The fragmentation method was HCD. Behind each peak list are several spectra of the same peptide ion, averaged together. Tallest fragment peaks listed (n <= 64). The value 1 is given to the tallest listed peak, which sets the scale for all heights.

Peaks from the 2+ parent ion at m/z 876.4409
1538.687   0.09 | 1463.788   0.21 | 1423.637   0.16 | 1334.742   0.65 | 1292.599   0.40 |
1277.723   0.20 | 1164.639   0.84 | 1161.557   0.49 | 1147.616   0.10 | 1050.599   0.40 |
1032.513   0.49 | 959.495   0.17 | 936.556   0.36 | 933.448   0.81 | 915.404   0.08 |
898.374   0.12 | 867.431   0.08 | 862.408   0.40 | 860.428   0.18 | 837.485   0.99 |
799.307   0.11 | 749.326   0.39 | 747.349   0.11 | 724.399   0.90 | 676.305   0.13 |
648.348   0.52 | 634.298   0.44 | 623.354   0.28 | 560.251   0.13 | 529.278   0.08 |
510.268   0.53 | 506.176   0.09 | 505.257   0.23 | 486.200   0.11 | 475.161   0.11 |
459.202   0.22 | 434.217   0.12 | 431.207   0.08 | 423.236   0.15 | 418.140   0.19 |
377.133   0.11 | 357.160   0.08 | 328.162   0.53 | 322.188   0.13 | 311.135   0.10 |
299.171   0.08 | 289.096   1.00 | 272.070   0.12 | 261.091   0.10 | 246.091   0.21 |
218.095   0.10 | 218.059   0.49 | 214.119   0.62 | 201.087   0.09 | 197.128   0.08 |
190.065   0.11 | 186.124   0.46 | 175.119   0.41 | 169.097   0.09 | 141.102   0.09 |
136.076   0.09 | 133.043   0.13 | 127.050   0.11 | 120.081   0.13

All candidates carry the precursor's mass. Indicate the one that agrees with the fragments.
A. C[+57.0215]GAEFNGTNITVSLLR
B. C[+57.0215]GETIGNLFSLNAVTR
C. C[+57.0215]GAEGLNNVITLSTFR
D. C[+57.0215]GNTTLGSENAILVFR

Option C.

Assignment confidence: 99%
Peaks accounted for: 289.096 b3 | 837.485 y7 | 724.399 y6 | 1164.639 y10 | 1334.742 y12 | 214.119 internal NV | 328.162 internal NNV | 510.268 y4 | 218.059 b2 | 186.124 internal NV-CO | 175.119 y1 | 1050.599 y9 | 936.556 y8 | 623.354 y5 | 1463.788 y13 | 1277.723 y11 | 418.140 b4 | 423.236 y3 | 120.081 imm(F) | 133.043 a1 | 322.188 y2 | 898.374 b9-NH3 | 475.161 b5 | 799.307 b8-NH3 | 190.065 a2 | 1147.616 y10-NH3 | 201.087 internal AE | 867.431 prec-H2O++ | 915.404 b9